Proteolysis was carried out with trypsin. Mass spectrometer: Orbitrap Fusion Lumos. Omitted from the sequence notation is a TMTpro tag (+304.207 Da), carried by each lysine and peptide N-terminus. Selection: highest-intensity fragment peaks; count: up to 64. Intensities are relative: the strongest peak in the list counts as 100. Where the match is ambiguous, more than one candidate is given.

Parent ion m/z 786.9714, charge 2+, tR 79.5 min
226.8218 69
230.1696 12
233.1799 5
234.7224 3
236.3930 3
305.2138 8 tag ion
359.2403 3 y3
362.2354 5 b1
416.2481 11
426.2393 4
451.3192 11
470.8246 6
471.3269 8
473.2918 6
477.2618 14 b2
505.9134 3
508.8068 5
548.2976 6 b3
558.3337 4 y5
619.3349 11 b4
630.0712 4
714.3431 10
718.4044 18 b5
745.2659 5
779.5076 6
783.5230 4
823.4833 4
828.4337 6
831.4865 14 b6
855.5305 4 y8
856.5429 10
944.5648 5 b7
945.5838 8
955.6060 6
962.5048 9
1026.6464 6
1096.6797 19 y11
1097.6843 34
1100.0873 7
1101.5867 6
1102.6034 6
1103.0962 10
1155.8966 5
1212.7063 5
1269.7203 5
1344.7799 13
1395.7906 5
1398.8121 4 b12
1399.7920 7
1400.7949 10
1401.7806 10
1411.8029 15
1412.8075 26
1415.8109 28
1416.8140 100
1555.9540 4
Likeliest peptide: GDAAVLLAAQAIR
Assignment confidence: 99%
Close rivals: none
Mods: only the fixed ones; Share of listed intensity explained: 18%; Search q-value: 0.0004; Measured neutral mass: 1571.928 Da